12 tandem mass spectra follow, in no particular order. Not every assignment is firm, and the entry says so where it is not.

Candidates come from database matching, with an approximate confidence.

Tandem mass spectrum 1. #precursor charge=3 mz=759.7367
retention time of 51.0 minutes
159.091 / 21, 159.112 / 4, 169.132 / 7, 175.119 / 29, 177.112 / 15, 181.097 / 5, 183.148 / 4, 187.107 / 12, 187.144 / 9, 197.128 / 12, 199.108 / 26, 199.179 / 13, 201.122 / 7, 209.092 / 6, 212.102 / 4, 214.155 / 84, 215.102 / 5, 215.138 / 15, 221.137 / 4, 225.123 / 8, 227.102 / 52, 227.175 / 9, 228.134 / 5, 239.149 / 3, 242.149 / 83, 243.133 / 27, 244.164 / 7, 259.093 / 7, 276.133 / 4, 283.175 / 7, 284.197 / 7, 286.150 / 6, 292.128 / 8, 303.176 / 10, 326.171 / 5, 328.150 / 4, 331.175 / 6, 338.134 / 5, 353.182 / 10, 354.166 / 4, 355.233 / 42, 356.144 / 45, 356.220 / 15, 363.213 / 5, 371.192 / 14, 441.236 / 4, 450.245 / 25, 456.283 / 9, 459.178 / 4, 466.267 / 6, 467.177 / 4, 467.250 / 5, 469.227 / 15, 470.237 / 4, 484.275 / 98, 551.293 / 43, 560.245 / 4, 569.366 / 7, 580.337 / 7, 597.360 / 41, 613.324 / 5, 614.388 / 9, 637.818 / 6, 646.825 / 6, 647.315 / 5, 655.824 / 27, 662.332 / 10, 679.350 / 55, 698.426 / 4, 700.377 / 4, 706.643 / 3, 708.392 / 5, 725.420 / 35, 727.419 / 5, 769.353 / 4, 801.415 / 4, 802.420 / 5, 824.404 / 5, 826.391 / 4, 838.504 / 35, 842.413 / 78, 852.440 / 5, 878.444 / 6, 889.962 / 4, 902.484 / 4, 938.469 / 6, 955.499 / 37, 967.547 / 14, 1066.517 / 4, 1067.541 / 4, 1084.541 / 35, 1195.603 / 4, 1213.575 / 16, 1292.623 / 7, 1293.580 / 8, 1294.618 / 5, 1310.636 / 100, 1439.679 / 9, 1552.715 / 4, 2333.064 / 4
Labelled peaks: y1 (175.12), internal-EP-CO (199.11), internal-LL-CO (199.18), internal-EP-H2O (209.09), a2 (214.16), internal-LE-CO (215.14), internal-LE-H2O (225.12), internal-EP (227.10), internal-LL (227.18), b2 (242.15), internal-LE (243.13), internal-EE (259.09), internal-FQ (276.13), y2-NH3 (286.15), internal-YQ (292.13), y2 (303.18), y5-H2O 2+ (331.18), internal-EPE-H2O (338.13), internal-ELQ-H2O (353.18), b3 (355.23), internal-EPE (356.14), internal-LLE (356.22), internal-ELQ (371.19), y3 (450.25), a4 (456.28), b4-H2O (466.27), internal-LEPE (469.23), b4 (484.28), y4 (551.29), a5 (569.37), b5 (597.36), y10-NH3 2+ (647.32), y10 2+ (655.82), y5 (679.35), b6-NH3 (708.39), b6 (725.42), y6-H2O (824.40), b7 (838.50), y6 (842.41), y7-NH3 (938.47), y7 (955.50), b8 (967.55), y8 (1084.54), y9 (1213.58), y10-H2O (1292.62), y10 (1310.64), y11 (1439.68)
Top hit: [Carbamidomethyl]-ALLELQLEPEELYQTFQR [0.35]; [Carbamidomethyl]-ALLELQLEPEEIYQTFQR [0.35]; anything else [0.30]
I/L variants: identical fragment masses.

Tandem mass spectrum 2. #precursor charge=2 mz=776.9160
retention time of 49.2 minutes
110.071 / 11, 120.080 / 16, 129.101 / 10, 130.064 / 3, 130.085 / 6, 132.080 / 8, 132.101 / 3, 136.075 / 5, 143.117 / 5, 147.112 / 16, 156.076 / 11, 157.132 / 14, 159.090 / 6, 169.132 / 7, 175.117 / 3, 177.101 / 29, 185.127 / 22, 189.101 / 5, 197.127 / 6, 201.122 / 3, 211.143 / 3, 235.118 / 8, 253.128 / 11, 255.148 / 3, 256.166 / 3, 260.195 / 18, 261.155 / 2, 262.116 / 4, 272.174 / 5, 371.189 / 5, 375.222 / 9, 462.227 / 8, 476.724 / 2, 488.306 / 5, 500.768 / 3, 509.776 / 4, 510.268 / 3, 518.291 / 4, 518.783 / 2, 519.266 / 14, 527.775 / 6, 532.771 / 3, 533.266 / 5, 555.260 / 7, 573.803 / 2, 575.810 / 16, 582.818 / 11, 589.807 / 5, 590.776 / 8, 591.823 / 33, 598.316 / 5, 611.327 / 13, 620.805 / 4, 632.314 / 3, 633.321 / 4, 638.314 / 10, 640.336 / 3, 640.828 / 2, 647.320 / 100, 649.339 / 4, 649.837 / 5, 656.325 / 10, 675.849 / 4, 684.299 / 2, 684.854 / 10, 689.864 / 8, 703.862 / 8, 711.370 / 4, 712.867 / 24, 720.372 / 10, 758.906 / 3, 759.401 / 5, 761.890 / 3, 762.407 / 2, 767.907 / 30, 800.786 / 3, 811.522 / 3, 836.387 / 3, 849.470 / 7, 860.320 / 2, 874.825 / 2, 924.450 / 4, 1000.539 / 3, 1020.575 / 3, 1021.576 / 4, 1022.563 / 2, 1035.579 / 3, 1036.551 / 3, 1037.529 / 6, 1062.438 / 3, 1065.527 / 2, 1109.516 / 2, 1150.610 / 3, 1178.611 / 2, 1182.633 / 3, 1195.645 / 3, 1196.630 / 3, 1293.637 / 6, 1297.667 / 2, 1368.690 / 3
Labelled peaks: nothing assigned
Top hit: no reliable match

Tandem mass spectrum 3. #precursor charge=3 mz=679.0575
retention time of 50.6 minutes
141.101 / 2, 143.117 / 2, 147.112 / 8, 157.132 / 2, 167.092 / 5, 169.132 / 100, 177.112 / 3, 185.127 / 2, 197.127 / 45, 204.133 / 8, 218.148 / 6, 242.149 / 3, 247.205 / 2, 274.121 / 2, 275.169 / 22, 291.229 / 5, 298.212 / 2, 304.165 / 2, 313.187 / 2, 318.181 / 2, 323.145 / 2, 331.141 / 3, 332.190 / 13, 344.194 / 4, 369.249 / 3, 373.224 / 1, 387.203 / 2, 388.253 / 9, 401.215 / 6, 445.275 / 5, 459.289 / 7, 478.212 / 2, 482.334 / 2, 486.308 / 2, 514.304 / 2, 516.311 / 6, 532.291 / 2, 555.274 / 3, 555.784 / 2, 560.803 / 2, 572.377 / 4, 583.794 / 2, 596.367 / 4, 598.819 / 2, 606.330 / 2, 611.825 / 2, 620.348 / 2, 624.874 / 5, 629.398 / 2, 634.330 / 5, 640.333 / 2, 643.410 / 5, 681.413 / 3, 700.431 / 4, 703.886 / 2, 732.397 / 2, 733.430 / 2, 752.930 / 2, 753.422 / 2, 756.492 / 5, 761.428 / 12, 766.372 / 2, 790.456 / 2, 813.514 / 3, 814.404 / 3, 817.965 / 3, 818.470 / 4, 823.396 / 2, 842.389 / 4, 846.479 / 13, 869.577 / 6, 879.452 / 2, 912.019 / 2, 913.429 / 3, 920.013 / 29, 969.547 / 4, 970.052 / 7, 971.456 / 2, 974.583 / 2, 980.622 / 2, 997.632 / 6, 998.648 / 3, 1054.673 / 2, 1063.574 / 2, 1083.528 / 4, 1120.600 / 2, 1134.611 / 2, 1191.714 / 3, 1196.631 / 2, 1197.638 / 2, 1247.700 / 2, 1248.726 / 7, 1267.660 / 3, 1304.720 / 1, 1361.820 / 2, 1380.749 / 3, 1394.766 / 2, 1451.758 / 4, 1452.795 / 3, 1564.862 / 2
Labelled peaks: nothing assigned
Top hit: unidentified

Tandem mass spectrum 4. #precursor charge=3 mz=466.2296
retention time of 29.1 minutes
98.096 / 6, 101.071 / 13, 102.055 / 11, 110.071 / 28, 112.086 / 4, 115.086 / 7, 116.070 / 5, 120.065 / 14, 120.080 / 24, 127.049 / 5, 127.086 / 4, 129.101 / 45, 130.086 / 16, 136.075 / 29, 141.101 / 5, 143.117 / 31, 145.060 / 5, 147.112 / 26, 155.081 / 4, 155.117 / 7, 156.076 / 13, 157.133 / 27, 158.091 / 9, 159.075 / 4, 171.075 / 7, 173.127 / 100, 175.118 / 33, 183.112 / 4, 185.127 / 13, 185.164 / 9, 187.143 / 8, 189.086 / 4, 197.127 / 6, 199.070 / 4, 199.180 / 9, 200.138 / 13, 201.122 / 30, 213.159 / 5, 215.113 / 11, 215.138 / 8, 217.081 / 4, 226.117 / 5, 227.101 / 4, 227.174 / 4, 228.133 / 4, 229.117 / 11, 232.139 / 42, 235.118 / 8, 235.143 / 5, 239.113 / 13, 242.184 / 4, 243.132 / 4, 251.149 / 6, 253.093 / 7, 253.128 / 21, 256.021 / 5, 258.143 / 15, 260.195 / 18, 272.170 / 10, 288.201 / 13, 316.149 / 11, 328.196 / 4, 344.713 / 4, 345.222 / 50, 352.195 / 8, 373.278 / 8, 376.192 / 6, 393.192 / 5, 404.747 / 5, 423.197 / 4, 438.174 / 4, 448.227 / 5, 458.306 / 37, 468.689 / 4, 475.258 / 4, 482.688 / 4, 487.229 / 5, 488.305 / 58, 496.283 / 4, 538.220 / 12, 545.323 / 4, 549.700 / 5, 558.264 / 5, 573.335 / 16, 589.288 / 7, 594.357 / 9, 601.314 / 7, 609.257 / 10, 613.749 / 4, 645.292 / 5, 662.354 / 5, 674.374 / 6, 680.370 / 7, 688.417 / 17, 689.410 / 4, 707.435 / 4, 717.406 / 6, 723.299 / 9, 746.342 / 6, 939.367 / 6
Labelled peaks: imm(H) (110.07), imm(R-NH3) (112.09), y1-NH3 (158.09), y1 (175.12), a2 (201.12), y2-NH3 (215.11), b2 (229.12), y2 (232.14), y3-NH3 (328.20), y3 (345.22), b3 (423.20), y4 (458.31), b4 (538.22), y5 (573.34), b5 (609.26), y6 (674.37), b6 (723.30), b8 (939.37)
Top hit: DLH[Carbamidomethyl]DANTDLIGR [0.55]; [Carbamidomethyl]-DLHDANTDLIGR [0.15]; anything else [0.30]
The peaks do not settle the modification site.

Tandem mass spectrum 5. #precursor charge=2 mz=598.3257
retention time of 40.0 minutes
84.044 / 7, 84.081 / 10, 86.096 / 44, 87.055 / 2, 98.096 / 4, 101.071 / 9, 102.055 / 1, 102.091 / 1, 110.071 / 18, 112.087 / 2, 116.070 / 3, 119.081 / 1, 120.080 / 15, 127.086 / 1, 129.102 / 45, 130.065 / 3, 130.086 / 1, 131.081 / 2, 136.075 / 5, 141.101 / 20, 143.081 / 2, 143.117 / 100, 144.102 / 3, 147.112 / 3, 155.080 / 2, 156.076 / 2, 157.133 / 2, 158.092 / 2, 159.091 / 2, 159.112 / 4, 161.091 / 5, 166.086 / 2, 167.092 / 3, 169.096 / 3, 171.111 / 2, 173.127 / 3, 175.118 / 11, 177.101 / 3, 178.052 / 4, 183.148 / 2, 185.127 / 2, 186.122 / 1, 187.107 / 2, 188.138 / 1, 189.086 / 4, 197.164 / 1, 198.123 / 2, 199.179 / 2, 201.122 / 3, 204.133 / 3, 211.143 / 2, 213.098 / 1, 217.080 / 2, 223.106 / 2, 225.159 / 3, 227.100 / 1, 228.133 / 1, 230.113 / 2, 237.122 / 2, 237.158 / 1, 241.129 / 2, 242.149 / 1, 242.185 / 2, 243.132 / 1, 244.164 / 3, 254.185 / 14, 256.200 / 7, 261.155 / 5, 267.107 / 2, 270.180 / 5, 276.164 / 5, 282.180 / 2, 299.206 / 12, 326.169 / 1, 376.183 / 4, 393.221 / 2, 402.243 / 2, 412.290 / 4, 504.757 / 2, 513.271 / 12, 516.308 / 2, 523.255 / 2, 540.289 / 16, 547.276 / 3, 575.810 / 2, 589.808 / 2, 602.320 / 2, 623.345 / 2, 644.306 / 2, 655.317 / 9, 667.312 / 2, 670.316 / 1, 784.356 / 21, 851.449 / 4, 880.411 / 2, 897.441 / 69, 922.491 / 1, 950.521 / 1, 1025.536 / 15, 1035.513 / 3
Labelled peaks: imm(E-H2O) (84.04), imm(K-NH3) (84.08), imm(L/I) (86.10), imm(E) (102.06), imm(R-NH3) (112.09), imm(F) (120.08), a1 (143.12), y1-NH3 (158.09), b1 (171.11), y1 (175.12), internal-KL (242.19), internal-LE (243.13), b2-NH3 (282.18), b2 (299.21), y3 (393.22), b3 (412.29), y8-NH3 2+ (504.76), y8 2+ (513.27), y4 (540.29), prec-NH3 2+ (589.81), y5 (655.32), y6 (784.36), y7-NH3 (880.41), y7 (897.44), y8 (1025.54)
Top hit: [Carbamidomethyl]-LKLEDFFAR [0.85]; anything else [0.15]

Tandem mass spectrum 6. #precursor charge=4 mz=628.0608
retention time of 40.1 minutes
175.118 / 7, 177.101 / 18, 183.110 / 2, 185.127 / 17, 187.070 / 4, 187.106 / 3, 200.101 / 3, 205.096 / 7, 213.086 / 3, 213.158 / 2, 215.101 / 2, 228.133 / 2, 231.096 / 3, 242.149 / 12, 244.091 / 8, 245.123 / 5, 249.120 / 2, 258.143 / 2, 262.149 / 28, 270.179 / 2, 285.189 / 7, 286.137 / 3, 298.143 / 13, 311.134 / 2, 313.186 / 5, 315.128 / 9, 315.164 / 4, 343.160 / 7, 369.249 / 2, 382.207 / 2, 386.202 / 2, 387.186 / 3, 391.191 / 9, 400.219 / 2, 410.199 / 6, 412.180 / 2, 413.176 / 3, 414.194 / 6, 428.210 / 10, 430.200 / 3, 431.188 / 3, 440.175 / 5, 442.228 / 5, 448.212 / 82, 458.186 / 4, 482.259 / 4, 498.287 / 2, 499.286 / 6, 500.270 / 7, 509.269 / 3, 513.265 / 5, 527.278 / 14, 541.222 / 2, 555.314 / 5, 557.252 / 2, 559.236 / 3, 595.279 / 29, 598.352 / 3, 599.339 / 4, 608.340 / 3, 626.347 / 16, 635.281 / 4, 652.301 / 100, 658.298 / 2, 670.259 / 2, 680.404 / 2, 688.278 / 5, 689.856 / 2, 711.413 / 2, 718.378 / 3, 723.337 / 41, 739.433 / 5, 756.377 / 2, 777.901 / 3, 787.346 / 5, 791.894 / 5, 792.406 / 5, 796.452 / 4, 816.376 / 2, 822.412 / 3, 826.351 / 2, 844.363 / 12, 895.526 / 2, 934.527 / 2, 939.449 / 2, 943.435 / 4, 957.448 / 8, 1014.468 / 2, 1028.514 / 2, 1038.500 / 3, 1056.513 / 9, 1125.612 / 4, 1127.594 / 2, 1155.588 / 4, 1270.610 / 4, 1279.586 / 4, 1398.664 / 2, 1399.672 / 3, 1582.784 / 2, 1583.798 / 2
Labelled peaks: nothing assigned
Top hit: unidentified

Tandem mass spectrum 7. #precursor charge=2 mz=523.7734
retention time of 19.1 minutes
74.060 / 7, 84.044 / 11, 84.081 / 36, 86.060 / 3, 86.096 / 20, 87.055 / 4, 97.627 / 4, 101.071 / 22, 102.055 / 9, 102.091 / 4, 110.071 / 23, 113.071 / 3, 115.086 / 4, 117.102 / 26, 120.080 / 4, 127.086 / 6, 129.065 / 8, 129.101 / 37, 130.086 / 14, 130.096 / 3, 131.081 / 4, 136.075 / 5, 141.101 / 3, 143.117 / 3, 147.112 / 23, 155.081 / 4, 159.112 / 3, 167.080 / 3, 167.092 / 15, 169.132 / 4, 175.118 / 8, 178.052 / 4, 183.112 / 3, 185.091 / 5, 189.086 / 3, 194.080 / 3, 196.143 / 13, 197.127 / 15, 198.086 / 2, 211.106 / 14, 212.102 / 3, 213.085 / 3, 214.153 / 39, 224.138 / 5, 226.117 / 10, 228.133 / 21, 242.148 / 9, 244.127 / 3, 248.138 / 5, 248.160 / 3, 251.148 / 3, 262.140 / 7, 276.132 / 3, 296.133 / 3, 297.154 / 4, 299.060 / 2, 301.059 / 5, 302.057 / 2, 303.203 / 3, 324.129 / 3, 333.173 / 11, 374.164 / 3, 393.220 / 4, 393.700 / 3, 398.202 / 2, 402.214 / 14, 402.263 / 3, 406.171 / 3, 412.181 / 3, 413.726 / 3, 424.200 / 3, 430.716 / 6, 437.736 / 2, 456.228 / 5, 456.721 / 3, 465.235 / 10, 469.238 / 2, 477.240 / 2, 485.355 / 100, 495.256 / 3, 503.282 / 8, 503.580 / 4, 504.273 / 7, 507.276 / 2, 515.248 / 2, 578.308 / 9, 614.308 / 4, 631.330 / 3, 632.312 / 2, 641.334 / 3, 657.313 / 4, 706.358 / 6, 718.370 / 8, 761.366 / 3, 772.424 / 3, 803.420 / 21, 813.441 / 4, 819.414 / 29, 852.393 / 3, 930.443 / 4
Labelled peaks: imm(T) (74.06), imm(Q-NH3) (84.04), imm(K-NH3) (84.08), imm(L/I) (86.10), imm(Q) (101.07), y1-H2O (129.10), y1-NH3 (130.09), y1 (147.11), b2-NH3 (211.11), b2 (228.13), internal-GLA (242.15), y2-H2O (244.13), y2 (262.14), y3 (333.17), internal-TSQG (374.16), b4-H2O (398.20), y9-H2O 2+ (465.24), y5 (503.28), y6-NH3 (614.31), y6 (631.33), y7 (718.37), y8 (819.41), y9-NH3 (930.44)
Top hit: VQTSQGLADK [0.99]

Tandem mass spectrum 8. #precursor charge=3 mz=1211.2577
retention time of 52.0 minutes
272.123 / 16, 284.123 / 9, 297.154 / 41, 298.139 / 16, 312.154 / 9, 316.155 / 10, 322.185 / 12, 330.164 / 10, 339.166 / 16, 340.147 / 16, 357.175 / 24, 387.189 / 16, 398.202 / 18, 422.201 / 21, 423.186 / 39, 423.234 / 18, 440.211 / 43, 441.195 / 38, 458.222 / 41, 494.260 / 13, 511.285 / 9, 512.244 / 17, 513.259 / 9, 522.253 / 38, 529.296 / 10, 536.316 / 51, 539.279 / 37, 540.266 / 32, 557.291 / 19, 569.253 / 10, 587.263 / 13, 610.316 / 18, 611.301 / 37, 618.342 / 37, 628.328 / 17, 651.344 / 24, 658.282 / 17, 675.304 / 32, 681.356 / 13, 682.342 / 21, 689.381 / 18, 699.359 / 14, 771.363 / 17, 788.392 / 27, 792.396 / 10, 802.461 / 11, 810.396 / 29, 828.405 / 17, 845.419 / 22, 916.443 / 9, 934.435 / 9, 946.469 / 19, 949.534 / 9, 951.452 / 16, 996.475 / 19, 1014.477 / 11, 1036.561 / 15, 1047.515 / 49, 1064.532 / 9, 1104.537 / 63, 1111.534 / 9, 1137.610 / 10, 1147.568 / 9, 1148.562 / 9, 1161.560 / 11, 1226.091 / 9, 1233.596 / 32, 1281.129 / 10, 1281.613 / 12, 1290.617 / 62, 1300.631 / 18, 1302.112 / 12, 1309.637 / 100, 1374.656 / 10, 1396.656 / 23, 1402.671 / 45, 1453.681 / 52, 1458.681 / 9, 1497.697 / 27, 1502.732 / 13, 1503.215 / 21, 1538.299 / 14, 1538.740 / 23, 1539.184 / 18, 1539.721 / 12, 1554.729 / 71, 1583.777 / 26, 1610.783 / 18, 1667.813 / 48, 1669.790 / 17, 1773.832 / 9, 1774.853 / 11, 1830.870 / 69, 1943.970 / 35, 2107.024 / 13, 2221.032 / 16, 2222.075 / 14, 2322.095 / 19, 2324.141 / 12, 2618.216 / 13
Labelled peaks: internal-AAE (272.12), internal-PAQ (297.15), internal-IDT-H2O (312.15), y2 (322.19), internal-IDT (330.16), b3-H2O (339.17), b3-NH3 (340.15), b3 (357.18), internal-DTVA (387.19), internal-PAQT (398.20), y3 (423.23), b4-H2O (440.21), b4-NH3 (441.20), b4 (458.22), internal-PAQTN (512.24), a5 (529.30), y4 (536.32), b5-H2O (539.28), b5-NH3 (540.27), b5 (557.29), b6-H2O (610.32), b6-NH3 (611.30), b6 (628.33), y5 (651.34), internal-PAQTNY (675.30), b7-H2O (681.36), b7-NH3 (682.34), b7 (699.36), b8-H2O (810.40), b8 (828.41), y6 (845.42), y7 (946.47), b9-H2O (996.48), b9 (1014.48), y8 (1047.52), y9 (1104.54), b10 (1111.53), y18 2+ (1161.56), y10 (1290.62), y21-H2O 2+ (1300.63), y21 2+ (1309.64), y22 2+ (1402.67), y11 (1453.68), y23-NH3 2+ (1458.68), b26-H2O 2+ (1539.72), y12 (1554.73), y13 (1667.81), y14 (1830.87), y15 (1943.97), y16 (2107.02), y17 (2221.03), y18 (2322.10), b20-H2O (2324.14)
Top hit: QIDTVAAEWPAQTNYLYLTYWGTTH[Carbamidomethyl]DLTFR [0.75]; anything else [0.25]

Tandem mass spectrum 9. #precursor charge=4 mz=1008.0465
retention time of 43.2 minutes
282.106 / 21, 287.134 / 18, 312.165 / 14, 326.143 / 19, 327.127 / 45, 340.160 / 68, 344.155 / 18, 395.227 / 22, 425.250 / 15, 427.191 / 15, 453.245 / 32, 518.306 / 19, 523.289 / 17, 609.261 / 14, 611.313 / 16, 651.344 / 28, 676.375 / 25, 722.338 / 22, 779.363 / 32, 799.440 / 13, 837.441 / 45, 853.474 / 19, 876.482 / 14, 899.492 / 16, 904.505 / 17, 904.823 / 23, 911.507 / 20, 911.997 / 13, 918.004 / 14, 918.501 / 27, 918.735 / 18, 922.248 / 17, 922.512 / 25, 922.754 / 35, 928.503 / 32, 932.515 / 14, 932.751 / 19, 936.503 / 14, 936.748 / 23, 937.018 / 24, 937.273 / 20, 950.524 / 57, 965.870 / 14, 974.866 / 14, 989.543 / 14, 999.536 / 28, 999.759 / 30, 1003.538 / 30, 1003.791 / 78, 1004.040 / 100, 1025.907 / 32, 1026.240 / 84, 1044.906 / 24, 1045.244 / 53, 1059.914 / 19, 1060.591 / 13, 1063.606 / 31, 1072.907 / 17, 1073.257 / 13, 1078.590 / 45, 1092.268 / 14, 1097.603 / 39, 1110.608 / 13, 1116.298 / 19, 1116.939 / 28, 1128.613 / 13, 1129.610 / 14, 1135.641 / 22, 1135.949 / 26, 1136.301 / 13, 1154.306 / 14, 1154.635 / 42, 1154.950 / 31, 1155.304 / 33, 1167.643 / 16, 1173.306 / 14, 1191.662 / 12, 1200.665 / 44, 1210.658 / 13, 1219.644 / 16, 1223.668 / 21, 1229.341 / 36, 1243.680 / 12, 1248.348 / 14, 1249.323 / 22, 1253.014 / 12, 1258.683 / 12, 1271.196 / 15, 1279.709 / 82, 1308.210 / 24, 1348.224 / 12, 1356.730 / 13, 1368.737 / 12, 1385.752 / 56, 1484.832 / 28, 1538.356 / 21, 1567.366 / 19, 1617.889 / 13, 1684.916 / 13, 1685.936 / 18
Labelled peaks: nothing assigned
Top hit: no confident match

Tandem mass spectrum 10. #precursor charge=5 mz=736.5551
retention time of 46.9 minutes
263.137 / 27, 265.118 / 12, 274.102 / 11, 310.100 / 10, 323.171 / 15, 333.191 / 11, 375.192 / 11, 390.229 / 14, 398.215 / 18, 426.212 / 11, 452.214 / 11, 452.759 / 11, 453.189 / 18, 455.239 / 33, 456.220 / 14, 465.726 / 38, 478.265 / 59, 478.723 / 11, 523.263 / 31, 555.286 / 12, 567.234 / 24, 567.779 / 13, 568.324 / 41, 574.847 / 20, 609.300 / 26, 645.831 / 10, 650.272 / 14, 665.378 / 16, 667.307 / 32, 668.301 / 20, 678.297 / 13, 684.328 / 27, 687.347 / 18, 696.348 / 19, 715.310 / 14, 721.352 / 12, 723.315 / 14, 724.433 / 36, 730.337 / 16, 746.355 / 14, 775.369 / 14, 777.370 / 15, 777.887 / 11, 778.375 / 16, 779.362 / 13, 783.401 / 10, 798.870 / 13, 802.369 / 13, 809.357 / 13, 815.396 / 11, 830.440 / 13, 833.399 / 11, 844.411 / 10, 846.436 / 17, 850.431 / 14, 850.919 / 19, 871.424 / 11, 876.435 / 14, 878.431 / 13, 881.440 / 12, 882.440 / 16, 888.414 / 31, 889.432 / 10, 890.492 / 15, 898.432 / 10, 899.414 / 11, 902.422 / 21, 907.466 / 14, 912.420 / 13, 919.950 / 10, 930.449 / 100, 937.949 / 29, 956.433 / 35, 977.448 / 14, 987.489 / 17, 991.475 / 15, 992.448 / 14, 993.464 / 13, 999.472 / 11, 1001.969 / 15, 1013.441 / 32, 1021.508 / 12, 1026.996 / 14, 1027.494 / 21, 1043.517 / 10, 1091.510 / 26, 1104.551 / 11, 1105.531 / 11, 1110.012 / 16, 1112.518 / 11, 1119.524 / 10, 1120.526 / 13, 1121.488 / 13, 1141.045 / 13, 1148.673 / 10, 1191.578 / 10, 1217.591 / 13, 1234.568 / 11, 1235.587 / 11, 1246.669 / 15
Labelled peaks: internal-PPQ (323.17), b5 2+ (333.19), internal-FHL (398.22), internal-PPQE (452.21), internal-HEW (453.19), b3 (455.24), y8 2+ (465.73), y4 (478.27), b9 2+ (567.78), b4 (568.32), y5 (609.30), b5 (665.38), y12-H2O 2+ (721.35), y6 (746.36), y13 2+ (798.87), y20 3+ (815.40), y7 (833.40), b7 (890.49), b15-NH3 2+ (912.42), y15 2+ (919.95), y8 (930.45), y16 2+ (977.45), y17 2+ (1027.00), y17 2+ M+1 (1027.49), y9 (1043.52), y18 2+ (1091.51), y19 2+ (1141.05), b10-H2O (1217.59), b10 (1235.59)
Top hit: [Carbamidomethyl]-IFHLPPQEDTYVEVDLEHEWTIPSHMPFSK [0.55]; IFH[Carbamidomethyl]LPPQEDTYVEVDLEHEWTIPSHMPFSK [0.15]; anything else [0.30]
The peaks do not settle the modification site.

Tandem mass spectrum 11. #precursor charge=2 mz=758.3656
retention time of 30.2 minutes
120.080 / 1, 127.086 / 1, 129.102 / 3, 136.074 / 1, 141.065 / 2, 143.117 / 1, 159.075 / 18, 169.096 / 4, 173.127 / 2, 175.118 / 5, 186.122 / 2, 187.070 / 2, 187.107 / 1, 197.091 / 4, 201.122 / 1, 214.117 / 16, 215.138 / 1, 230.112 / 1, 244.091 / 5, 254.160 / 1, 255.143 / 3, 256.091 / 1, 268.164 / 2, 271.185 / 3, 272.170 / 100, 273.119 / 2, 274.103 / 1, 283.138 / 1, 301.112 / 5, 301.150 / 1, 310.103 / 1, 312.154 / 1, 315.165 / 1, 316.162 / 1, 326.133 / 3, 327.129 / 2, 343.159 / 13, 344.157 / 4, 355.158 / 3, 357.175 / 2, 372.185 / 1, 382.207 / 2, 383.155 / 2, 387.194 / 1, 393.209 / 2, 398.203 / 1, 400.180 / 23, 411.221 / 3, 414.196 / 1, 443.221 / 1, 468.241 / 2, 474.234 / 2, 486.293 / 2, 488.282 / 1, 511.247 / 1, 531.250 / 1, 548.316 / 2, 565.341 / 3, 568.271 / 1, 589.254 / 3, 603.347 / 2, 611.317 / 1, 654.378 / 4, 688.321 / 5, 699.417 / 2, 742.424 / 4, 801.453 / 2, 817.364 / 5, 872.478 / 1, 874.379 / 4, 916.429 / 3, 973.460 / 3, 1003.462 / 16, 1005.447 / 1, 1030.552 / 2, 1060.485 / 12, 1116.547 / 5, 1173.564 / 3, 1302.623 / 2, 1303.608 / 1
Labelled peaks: internal-SV-H2O (169.10), internal-IS-CO (173.13), y1 (175.12), a2 (186.12), internal-SV (187.11), b2-NH3 (197.09), internal-IS (201.12), b2 (214.12), y2-H2O (254.16), y2-NH3 (255.14), y2 (272.17), internal-NE[Carbamidomethyl]-CO (273.12), internal-NE[Carbamidomethyl] (301.11), a3 (372.19), b3-NH3 (383.16), y3 (387.19), b3 (400.18), internal-NE[Carbamidomethyl]I (414.20), y5 (589.25), y6 (688.32), y7 (817.36), y8 (916.43), y9 (1003.46), y10 (1116.55)
Top hit: VNE[Carbamidomethyl]ISVEVDSDPR [0.75]; anything else [0.25]

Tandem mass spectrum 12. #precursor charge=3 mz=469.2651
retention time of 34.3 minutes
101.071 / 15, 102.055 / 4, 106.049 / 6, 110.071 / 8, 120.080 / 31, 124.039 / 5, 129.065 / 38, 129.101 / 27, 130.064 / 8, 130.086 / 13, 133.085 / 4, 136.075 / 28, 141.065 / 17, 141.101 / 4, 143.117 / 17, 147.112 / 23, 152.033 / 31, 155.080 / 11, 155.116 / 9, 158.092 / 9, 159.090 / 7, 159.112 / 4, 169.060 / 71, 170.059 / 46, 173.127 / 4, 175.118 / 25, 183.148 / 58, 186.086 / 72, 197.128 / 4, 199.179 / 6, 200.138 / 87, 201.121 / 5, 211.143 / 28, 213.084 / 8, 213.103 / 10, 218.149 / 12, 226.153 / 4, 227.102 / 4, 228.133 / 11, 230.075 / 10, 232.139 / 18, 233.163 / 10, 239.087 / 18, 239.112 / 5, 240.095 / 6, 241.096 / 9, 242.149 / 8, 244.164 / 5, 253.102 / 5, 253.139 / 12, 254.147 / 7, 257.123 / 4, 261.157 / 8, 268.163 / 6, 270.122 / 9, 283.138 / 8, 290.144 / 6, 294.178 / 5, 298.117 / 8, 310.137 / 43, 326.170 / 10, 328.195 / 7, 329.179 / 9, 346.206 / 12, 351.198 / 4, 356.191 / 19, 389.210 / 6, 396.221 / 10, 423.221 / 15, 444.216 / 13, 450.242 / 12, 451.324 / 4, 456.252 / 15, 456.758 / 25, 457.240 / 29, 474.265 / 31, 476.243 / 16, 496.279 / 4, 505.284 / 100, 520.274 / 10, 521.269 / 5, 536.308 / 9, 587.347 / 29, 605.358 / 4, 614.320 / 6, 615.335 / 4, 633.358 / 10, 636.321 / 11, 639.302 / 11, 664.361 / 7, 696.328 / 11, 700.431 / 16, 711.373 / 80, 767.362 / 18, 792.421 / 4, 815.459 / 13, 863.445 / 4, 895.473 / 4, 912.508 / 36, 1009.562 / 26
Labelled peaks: imm(Q) (101.07), y1-H2O (129.10), y1-NH3 (130.09), y1 (147.11), a2 (158.09), b2-NH3 (169.06), b2 (186.09), y2-H2O (200.14), y2-NH3 (201.12), y2 (218.15), b3 (283.14), y5 2+ (294.18), internal-PPD (310.14), internal-PDL (326.17), y3-H2O (328.20), y3-NH3 (329.18), y3 (346.21), b4 (396.22), internal-LPPD (423.22), y4-H2O (456.25), y8 2+ (456.76), y4-NH3 (457.24), y4 (474.27), b5-NH3 (476.24), y9-H2O 2+ (496.28), y9 2+ (505.28), internal-PLPPD (520.27), internal-PPDLL (536.31), y5 (587.35), internal-PLPPDL (633.36), internal-PPDLLQ (664.36), y6 (700.43), y7 (815.46), y8 (912.51), y9 (1009.56)
Top hit: GQPLPPDLLQQAK with an M+1 precursor [0.99]

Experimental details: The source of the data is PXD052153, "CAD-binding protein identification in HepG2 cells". The sample originates from Homo sapiens. Experimental condition: strain: HepG2; material: cell lysate; genotype: stable expression of FLAG-tagged CAD; treatment: pull-down with bait FLAG-CAD; extract: anti-FLAG M2 affinity purification, on-bead tryptic digest. The protease here was trypsin. MS2 spectra: HCD, acquired on Q Exactive.